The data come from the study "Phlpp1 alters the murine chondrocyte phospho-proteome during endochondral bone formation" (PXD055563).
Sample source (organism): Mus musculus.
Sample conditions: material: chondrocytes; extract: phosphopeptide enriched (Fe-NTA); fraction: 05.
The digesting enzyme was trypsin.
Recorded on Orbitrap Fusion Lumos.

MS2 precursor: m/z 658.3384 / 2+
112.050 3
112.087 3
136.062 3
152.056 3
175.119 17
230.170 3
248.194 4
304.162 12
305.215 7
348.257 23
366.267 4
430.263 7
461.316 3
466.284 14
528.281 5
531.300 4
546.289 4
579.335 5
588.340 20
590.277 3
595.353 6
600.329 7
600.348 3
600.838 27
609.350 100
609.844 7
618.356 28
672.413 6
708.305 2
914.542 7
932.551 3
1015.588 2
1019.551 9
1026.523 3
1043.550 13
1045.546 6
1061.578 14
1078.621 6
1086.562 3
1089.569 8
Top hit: [+304.2071]-RQT[+79.9663]IEER, near certain, 99%
Formula: C45[13C]7H92N15[15N]2O20P
Calculated monoisotopic mass: 1314.6618 Da
Bond coverage: 4 of 6
Source protein: Eukaryotic translation initiation factor 3 subunit A (Eif3a, P23116)
Residues: 572-578
Residues the ladder does not order: Q2-T3, I4-E5
Ions assigned:
ion	m/z
R-NH3 immonium	112.087
y1	175.119
y2	304.162
tag ion	305.215
b1	461.316
y4-H2O	528.281
y4	546.289
parent-H3PO4++	609.350
b3-H3PO4	672.413
b5-H3PO4	914.542